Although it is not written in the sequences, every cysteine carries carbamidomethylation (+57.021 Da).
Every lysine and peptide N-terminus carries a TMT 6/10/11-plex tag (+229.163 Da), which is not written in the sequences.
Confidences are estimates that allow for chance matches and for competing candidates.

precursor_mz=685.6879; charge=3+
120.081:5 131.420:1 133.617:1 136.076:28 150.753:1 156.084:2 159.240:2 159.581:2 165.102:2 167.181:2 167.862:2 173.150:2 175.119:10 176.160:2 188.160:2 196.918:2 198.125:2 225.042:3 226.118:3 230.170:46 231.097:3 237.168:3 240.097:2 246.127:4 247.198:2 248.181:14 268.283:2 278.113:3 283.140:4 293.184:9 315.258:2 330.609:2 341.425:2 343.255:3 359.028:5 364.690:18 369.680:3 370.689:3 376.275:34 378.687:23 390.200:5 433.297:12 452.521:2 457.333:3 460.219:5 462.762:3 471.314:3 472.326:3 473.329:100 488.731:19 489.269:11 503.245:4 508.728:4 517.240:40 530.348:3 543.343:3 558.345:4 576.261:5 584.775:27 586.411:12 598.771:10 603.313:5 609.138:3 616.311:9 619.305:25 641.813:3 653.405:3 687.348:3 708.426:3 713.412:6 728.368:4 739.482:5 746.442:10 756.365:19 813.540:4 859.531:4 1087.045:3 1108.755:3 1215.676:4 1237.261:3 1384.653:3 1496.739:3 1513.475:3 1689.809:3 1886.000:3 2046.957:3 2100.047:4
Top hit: CVNH[Oxidation]YGGYLCLPK (prob. 0.70) / something else (prob. 0.30)
Ion assignments: {"Y immonium": 136.076, "whole tag": 230.170, "y2^2": 237.168, "YGG internal": 278.113, "b4-H2O^2": 369.680, "y1": 376.275, "b4^2": 378.687, "b1": 390.200, "b5^2": 460.219, "y2": 473.329, "b6^2": 488.731, "b2": 489.269, "b7-NH3^2": 508.728, "b7^2": 517.240, "y3": 586.411, "b8^2": 598.771, "b3": 603.313, "a4": 728.368, "y4": 746.442, "b4": 756.365, "y5": 859.531}

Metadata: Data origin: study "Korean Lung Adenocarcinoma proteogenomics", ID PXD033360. This sample is of Homo sapiens origin. Experimental condition: material: lung tissue; clinical group: never-smoker lung adenocarcinoma without EGFR or ALK alteration; extract: tryptic peptides, high-pH reversed-phase fraction, global proteome; fraction: 16. The digesting enzyme was trypsin. MS2 spectra: HCD, acquired on Q Exactive.